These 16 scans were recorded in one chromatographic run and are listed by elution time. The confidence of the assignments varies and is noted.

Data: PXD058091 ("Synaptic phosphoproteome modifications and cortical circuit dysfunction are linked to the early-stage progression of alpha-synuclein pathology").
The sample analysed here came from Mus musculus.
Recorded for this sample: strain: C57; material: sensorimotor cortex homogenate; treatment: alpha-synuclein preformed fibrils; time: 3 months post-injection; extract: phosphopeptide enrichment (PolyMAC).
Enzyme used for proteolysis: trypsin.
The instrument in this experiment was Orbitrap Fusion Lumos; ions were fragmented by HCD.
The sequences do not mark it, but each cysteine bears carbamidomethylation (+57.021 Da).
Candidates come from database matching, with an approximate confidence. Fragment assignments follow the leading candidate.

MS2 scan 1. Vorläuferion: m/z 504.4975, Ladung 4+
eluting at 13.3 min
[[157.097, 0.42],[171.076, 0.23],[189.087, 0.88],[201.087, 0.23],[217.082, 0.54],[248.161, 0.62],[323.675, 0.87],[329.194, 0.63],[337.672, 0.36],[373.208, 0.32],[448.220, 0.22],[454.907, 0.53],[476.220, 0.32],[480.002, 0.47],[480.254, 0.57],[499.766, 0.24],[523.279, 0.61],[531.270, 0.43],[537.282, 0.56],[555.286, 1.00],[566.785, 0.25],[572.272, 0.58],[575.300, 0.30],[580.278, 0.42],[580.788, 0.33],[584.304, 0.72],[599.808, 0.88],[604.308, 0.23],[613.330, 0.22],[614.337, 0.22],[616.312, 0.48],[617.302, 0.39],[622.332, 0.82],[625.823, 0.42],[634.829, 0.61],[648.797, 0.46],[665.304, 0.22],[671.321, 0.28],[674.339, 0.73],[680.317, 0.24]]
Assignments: 329.194 -> y3; 555.286 -> y5; 572.272 -> y10(2+); 671.321 -> y12(2+); 480.254 -> b4; 537.282 -> b5; 674.339 -> b6; 337.672 -> b6(2+); 523.279 -> y10-98(2+); 622.332 -> y12-98(2+); 480.002 -> precursor-98(4+)
Likeliest peptide: RPPEGHPTPRPAS(ph)PEPGR, 0.85
Mods: phosphorylation on S13
Matched intensity: 35%
Species: Mus musculus
Observed mass: 2013.961 Da

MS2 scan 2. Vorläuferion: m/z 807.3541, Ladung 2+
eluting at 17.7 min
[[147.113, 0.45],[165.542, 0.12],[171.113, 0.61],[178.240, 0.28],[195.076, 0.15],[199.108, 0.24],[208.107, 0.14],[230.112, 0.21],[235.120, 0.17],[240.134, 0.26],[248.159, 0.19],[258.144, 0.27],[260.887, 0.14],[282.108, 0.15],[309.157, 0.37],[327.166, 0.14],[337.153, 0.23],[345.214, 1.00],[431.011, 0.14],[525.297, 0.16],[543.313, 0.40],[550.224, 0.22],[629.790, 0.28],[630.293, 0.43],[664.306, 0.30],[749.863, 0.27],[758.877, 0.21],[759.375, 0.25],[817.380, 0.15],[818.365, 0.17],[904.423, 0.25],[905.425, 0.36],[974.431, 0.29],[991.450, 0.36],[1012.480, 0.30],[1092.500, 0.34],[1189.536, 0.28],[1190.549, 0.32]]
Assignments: 147.113 -> y1; 248.159 -> y2; 345.214 -> y3; 543.313 -> y5; 817.380 -> y7; 904.423 -> y8; 991.450 -> y9; 1092.500 -> y10; 1189.536 -> y11; 171.113 -> b2; 258.144 -> b3; 525.297 -> y5-18; 974.431 -> y9-17; 629.790 -> y12-98(2+); 240.134 -> b3-18; 327.166 -> b4-98; 199.108 -> int(PT); 1190.549 -> y11 M+1
Likeliest peptide: LGSS(ph)PTSSCNPTPTK, 0.90
Mods: phosphorylation on S4
Matched intensity: 57%
Species: Mus musculus
Observed mass: 1612.694 Da

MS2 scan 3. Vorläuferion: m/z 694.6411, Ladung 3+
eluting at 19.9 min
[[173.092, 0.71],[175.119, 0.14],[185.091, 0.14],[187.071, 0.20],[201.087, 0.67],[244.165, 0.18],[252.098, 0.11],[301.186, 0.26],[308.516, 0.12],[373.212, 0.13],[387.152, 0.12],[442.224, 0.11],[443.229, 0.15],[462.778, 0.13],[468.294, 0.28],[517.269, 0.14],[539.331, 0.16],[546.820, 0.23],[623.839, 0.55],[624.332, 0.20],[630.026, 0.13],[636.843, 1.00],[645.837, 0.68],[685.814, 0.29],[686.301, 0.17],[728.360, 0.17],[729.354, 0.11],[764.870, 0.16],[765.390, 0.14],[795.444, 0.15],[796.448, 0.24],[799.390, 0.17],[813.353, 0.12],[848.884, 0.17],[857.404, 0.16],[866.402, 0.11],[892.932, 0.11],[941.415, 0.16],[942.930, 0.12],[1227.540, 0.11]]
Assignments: 244.165 -> y2; 301.186 -> y3; 728.360 -> y7; 941.415 -> y18(2+); 201.087 -> b2; 387.152 -> b4; 799.390 -> y16-98(2+); 173.092 -> a2
Likeliest peptide: AEADASGNLTKES(ph)PDTNGPK, 0.75 or AEADAS(ph)GNLTKESPDTNGPK, 0.10
Species: Mus musculus
Observed mass: 2080.901 Da

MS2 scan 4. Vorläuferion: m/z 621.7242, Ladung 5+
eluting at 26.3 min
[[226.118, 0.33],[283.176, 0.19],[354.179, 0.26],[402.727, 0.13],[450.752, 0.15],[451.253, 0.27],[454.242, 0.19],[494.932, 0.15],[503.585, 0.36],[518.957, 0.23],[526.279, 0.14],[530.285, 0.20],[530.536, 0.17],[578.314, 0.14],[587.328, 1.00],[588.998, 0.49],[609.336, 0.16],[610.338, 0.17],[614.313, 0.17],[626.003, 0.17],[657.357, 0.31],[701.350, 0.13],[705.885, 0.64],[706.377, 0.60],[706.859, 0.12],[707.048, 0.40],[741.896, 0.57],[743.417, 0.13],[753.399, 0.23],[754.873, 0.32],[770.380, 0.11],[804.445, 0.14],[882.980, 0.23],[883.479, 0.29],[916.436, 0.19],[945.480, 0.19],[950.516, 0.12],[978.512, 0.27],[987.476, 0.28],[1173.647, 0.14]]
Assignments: 1173.647 -> y11; 587.328 -> y11(2+); 741.896 -> y14(2+); 494.932 -> y14(3+); 882.980 -> y17(2+); 614.313 -> b5; 701.350 -> b6; 916.436 -> b8; 987.476 -> b9; 530.285 -> y10-17(2+); 283.176 -> int(PGK); 354.179 -> int(PQQ); 883.479 -> y17(2+) M+1
Likeliest peptide: KQELDSSQAPQQPGKPPDPGRPPQHGLSK, 0.90
Mods: none
Matched intensity: 36%
Species: Mus musculus
Observed mass: 3103.585 Da

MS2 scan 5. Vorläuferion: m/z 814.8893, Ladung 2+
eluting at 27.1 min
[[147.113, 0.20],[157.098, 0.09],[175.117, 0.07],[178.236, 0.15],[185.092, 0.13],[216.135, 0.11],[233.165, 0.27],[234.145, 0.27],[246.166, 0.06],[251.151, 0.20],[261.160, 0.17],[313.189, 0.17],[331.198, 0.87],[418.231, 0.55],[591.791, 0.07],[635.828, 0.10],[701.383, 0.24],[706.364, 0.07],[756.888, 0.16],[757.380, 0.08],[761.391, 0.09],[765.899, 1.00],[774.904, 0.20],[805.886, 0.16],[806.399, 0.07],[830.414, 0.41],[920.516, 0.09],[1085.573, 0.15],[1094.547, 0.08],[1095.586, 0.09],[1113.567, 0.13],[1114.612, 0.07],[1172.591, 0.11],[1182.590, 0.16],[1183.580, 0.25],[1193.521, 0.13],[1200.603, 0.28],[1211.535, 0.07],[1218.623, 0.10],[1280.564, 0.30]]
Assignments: 147.113 -> y1; 234.145 -> y2; 331.198 -> y3; 418.231 -> y4; 701.383 -> y7; 261.160 -> b2; 761.391 -> b6; 216.135 -> y2-18; 313.189 -> y3-18; 635.828 -> y12-98(2+); 830.414 -> b7-98; 1113.567 -> b10-98; 1200.603 -> b11-98; 1280.564 -> b11-18; 233.165 -> a2; 765.899 -> precursor-98(2+); 805.886 -> precursor-18(2+); 157.098 -> int(PS-28); 185.092 -> int(PS)
Likeliest peptide: FLEQSRS(ph)PSVSPSK, 0.98
Mods: phosphorylation on S7
Matched intensity: 69%
Species: Mus musculus
Observed mass: 1627.764 Da

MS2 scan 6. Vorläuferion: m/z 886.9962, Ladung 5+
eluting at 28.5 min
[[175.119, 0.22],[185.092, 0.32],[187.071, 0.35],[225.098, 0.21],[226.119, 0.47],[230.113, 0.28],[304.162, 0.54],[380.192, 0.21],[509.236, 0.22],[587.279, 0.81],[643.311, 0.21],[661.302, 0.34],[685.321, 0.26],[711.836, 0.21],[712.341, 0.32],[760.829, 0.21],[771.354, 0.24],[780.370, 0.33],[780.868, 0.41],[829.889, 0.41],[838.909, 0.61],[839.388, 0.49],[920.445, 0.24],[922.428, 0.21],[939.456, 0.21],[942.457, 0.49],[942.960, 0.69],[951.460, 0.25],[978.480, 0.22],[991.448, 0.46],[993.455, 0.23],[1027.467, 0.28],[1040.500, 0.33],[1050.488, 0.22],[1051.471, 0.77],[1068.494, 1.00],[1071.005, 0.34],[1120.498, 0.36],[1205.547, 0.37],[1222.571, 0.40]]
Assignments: 175.119 -> y1; 304.162 -> y2; 587.279 -> y5; 760.829 -> y13(2+); 991.448 -> y17(2+); 661.302 -> y17(3+); 230.113 -> b2; 939.456 -> b8; 1068.494 -> b9; 1222.571 -> b11; 643.311 -> y12-98(2+); 711.836 -> y13-98(2+); 780.370 -> y14-98(2+); 942.457 -> y17-98(2+); 1071.005 -> y20-98(2+); 922.428 -> b8-17; 1050.488 -> b9-18; 1051.471 -> b9-17; 1205.547 -> b11-17; 1040.500 -> a9; 187.071 -> int(EG); 226.119 -> int(PQ); 380.192 -> int(PGPQ); 509.236 -> int(PGPQE); 712.341 -> y13-98(2+) M+1; 780.868 -> y14-98(2+) M+1; 942.960 -> y17-98(2+) M+1
Likeliest peptide: QTPERPTEEPGPQEEEGETAGEAPQVHHAATERTS(ph)PGEER, 0.75 or QTPERPTEEPGPQEEEGETAGEAPQVHHAATERT(ph)SPGEER, 0.10 or QTPERPTEEPGPQEEEGETAGEAPQVHHAAT(ph)ERTSPGEER, 0.05
Species: Mus musculus
Observed mass: 4429.945 Da

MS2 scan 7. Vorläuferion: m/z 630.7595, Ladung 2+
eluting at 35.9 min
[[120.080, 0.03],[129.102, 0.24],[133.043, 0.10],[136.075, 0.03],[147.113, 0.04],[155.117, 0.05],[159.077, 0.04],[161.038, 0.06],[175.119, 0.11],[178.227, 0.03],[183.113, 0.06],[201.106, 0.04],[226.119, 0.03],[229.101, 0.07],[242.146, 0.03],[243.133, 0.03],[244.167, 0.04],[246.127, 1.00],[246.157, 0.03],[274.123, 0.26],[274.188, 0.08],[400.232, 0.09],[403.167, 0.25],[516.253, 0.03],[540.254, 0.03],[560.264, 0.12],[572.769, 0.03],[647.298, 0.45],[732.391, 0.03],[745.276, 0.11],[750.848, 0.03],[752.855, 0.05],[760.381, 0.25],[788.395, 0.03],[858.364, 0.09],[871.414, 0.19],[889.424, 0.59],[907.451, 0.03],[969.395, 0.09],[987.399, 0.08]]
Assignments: 175.119 -> y1; 274.188 -> y2; 745.276 -> y6; 858.364 -> y7; 987.399 -> y8; 274.123 -> b2; 403.167 -> b3; 516.253 -> b4; 400.232 -> y4-98; 560.264 -> y5-98; 647.298 -> y6-98; 760.381 -> y7-98; 889.424 -> y8-98; 969.395 -> y8-18; 133.043 -> a1; 246.127 -> a2
Likeliest peptide: CIELSCGS(ph)VR, 0.98
Mods: phosphorylation on S8
Matched intensity: 74%
Species: Mus musculus
Observed mass: 1259.504 Da

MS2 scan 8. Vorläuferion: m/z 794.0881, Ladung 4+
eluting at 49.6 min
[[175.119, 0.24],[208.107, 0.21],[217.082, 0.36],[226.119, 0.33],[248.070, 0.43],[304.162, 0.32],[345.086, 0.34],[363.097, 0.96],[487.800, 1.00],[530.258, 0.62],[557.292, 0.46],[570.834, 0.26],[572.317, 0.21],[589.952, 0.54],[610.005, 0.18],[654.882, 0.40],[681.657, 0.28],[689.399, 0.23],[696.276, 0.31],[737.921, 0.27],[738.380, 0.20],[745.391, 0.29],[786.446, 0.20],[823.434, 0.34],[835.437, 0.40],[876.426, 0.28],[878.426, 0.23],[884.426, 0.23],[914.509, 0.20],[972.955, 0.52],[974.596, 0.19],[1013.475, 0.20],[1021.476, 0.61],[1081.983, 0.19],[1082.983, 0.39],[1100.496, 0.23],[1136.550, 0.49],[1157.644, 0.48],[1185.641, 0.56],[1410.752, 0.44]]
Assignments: 175.119 -> y1; 304.162 -> y2; 530.258 -> y4; 745.391 -> y6; 876.426 -> y7; 1136.550 -> y9; 972.955 -> y16(2+); 1021.476 -> y17(2+); 248.070 -> b2; 363.097 -> b3; 345.086 -> b3-18
Likeliest peptide: CSDVSELSSS(ph)PPGPYHQEPYMSKPEER, 0.35 or CSDVSELS(ph)SSPPGPYHQEPYMSKPEER, 0.20 or CSDVS(ph)ELSSSPPGPYHQEPYMSKPEER, 0.20 or CSDVSELSS(ph)SPPGPYHQEPYMSKPEER, 0.10
Species: Mus musculus
Observed mass: 3172.323 Da

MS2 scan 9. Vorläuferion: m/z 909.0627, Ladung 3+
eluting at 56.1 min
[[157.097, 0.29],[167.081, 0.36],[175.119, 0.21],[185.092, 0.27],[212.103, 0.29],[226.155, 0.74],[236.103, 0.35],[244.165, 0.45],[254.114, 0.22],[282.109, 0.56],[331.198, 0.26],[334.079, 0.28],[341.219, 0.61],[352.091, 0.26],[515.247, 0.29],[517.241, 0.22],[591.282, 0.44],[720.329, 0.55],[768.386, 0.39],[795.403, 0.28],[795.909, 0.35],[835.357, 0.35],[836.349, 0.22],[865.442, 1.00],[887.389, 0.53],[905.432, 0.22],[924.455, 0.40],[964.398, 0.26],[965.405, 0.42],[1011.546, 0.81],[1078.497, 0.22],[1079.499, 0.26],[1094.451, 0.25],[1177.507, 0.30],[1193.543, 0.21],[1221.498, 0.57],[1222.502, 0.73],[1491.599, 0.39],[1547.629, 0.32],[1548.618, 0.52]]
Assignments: 331.198 -> y3; 1548.618 -> y13; 517.241 -> b4; 965.405 -> b8; 1078.497 -> b9; 157.097 -> y3-18(2+); 515.247 -> y5-98; 905.432 -> y8-98; 1079.499 -> y10-98; 1193.543 -> y11-98
Likeliest peptide: MQKEFGEDLVEQNSSYVQDS(ph)PSK, 0.85
Mods: phosphorylation on S20
Matched intensity: 19%
Species: Mus musculus
Observed mass: 2724.166 Da

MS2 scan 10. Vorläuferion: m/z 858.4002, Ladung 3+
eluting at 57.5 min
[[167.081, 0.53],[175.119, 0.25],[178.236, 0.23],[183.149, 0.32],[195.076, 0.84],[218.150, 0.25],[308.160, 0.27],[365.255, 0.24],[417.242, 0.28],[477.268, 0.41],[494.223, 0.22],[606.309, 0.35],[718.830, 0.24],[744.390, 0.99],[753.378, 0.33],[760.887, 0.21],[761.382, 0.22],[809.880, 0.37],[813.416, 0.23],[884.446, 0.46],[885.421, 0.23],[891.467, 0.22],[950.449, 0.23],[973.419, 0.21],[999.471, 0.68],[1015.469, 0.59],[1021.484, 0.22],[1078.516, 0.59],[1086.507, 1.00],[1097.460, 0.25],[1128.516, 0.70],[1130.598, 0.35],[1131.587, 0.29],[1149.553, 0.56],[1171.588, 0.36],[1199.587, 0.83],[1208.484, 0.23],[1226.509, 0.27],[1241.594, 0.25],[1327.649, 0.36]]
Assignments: 175.119 -> y1; 744.390 -> y7; 891.467 -> y8; 1130.598 -> y11; 1086.507 -> y20-18(2+); 494.223 -> b9-98(2+); 1171.588 -> b11-98
Likeliest peptide: ASPQHS(ph)PHYLASSPAAFNTLPSGR, 0.55 or AS(ph)PQHSPHYLASSPAAFNTLPSGR, 0.30
Species: Mus musculus
Observed mass: 2572.179 Da

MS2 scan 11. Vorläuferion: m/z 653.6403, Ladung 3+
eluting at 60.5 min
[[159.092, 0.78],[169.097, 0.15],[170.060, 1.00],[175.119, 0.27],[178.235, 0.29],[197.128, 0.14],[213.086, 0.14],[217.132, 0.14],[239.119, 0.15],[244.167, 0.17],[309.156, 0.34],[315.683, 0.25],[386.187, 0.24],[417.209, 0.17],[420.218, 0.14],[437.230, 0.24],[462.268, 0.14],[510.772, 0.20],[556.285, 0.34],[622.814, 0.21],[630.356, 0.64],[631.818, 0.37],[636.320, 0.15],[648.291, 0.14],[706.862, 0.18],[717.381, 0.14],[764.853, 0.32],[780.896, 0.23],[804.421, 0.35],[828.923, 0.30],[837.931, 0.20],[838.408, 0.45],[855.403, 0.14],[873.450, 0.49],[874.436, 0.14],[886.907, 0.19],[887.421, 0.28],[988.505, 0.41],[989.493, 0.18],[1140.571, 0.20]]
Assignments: 175.119 -> y1; 462.268 -> y4; 630.356 -> y6; 315.683 -> y6(2+); 717.381 -> y7; 804.421 -> y8; 988.505 -> y10; 764.853 -> y15(2+); 886.907 -> y17(2+); 873.450 -> y9-18; 837.931 -> y17-98(2+); 169.097 -> int(PA); 159.092 -> W immonium
Likeliest peptide: WPFSGKTS(ph)PSSSPASLSR, 0.75 or WPFS(ph)GKTSPSSSPASLSR, 0.10
Species: Mus musculus
Observed mass: 1957.899 Da

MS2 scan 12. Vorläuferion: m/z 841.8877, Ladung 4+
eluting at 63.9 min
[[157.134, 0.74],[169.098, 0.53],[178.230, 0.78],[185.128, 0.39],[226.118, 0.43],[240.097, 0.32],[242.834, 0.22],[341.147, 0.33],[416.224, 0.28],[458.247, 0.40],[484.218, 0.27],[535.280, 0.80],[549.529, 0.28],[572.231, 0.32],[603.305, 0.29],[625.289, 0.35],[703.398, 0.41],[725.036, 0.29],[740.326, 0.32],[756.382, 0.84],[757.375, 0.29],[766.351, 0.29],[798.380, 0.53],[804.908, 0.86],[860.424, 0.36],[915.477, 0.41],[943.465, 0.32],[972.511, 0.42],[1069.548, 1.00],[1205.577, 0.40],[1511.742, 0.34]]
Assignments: 703.398 -> y7; 915.477 -> y9; 458.247 -> y9(2+); 972.511 -> y10; 1069.548 -> y11; 535.280 -> y11(2+); 185.128 -> b2; 798.380 -> b15-98(2+); 157.134 -> a2
Likeliest peptide: ALETMAEQTTDVVHS(ph)PSTDTTPGPDTEAALAK, 0.25 or ALET(ph)MAEQTTDVVHSPSTDTTPGPDTEAALAK, 0.05 or ALETMAEQT(ph)TDVVHSPSTDTTPGPDTEAALAK, 0.05 or ALETMAEQTT(ph)DVVHSPSTDTTPGPDTEAALAK, 0.05
Observed mass: 3363.522 Da

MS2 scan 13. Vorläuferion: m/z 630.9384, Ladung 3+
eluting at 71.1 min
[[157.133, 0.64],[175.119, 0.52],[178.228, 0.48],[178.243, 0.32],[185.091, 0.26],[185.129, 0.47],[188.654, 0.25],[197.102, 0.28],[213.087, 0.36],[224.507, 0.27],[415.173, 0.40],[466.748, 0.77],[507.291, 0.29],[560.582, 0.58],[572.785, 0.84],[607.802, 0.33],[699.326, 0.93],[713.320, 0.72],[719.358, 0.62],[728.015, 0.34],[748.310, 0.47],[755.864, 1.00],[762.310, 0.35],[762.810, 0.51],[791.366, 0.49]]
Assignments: 175.119 -> y1; 719.358 -> y6; 466.748 -> y8(2+); 572.785 -> y10(2+); 185.129 -> b2; 748.310 -> y13-98(2+); 157.133 -> a2
Likeliest peptide: LALS(ph)DS(ph)PDGRPGGFWR, 0.90
Mods: phosphorylation on S4 and phosphorylation on S6
Matched intensity: 35%
Species: Mus musculus
Observed mass: 1889.793 Da

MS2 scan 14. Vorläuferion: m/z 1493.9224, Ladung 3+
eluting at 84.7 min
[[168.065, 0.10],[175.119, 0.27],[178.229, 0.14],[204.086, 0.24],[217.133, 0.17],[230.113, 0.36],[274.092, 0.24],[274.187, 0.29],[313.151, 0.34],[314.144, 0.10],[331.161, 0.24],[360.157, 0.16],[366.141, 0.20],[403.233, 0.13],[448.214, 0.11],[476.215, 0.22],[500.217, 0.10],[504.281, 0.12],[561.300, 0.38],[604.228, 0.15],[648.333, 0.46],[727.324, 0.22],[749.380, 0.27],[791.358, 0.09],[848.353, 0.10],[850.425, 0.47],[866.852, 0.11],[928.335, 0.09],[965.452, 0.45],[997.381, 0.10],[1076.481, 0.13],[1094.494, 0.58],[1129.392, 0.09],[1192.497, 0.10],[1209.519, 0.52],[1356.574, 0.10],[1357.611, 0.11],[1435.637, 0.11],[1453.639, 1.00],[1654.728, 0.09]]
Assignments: 175.119 -> y1; 274.187 -> y2; 403.233 -> y3; 504.281 -> y4; 561.300 -> y5; 648.333 -> y6; 749.380 -> y7; 850.425 -> y8; 965.452 -> y9; 1094.494 -> y10; 1209.519 -> y11; 1356.574 -> y12; 1453.639 -> y13; 727.324 -> y13(2+); 1654.728 -> y15; 230.113 -> b2; 331.161 -> b3; 1076.481 -> y10-18; 1192.497 -> y11-17; 1435.637 -> y13-18; 313.151 -> b3-18; 476.215 -> b4-18; 360.157 -> int(PFD); 500.217 -> int(PTDW); 604.228 -> int(PFDED)
Likeliest peptide: TQTYPTDWS(ph)DDESNNPFSSTDANGDSNPFDEDTTSGTEVR, 0.35 or TQTYPT(ph)DWSDDESNNPFSSTDANGDSNPFDEDTTSGTEVR, 0.15 or TQTYPTDWSDDES(ph)NNPFSSTDANGDSNPFDEDTTSGTEVR, 0.15 or TQTYPTDWSDDESNNPFSS(ph)TDANGDSNPFDEDTTSGTEVR, 0.10
Observed mass: 4478.745 Da

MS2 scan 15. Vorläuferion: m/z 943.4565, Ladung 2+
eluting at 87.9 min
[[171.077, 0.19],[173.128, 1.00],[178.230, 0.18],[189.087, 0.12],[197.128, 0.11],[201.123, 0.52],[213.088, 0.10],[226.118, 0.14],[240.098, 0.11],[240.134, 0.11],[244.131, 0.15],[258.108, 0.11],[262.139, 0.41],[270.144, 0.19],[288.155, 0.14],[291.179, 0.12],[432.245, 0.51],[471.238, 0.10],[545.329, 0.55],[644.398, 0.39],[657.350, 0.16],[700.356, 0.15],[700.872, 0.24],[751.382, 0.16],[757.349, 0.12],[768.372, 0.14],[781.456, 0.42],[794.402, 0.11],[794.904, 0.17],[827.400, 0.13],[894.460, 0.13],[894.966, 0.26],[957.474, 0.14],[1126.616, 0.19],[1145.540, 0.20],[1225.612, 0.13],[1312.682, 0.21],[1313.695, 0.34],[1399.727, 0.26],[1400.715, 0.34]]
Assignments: 262.139 -> y2; 432.245 -> y4; 545.329 -> y5; 644.398 -> y6; 781.456 -> y7; 201.123 -> b2; 288.155 -> b3; 244.131 -> y2-18; 1126.616 -> y10-98; 1312.682 -> y12-98; 1399.727 -> y13-98; 794.402 -> y15-98(2+); 270.144 -> b3-18; 173.128 -> a2; 894.460 -> precursor-98(2+); 171.077 -> int(ST-18); 189.087 -> int(ST); 794.904 -> y15-98(2+) M+1; 894.966 -> precursor-98(2+) M+1; 1313.695 -> y12-98 M+1
Likeliest peptide: SLSTSGES(ph)LYHVLGLDK, 0.98
Mods: phosphorylation on S8
Matched intensity: 68%
Species: Mus musculus
Observed mass: 1884.898 Da

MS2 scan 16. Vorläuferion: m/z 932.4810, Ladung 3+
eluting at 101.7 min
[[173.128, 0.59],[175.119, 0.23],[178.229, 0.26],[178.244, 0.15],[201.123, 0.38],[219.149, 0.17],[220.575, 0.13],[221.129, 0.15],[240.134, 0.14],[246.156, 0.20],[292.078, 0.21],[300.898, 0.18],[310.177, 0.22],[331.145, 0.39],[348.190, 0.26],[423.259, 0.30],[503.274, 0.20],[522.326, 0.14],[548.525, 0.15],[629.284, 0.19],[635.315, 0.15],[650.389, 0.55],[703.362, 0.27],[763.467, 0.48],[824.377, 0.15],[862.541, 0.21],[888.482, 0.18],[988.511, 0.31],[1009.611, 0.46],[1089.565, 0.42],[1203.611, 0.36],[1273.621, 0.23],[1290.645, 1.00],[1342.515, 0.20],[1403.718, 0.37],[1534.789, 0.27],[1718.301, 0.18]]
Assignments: 310.177 -> y2; 423.259 -> y3; 522.326 -> y4; 650.389 -> y6; 763.467 -> y7; 862.541 -> y8; 1009.611 -> y9; 201.123 -> b2; 348.190 -> b3; 635.315 -> b11(2+); 173.128 -> a2
Likeliest peptide: SIFT(ph)PVSSKELDESSVFVLGAVLYK, 0.40 or SIFTPVS(ph)SKELDESSVFVLGAVLYK, 0.20 or SIFTPVSS(ph)KELDESSVFVLGAVLYK, 0.15 or SIFTPVSSKELDES(ph)SVFVLGAVLYK, 0.10
Species: Mus musculus
Observed mass: 2794.421 Da
Likely co-fragmented peptide: AVCMLSNTTAIAEAWAR (2+, m/z 932.96): 175.119 -> y1; 246.156 -> y2; 331.145 -> b3; 503.274 -> y4; 1089.565 -> y10; 1203.611 -> y11; 1290.645 -> y12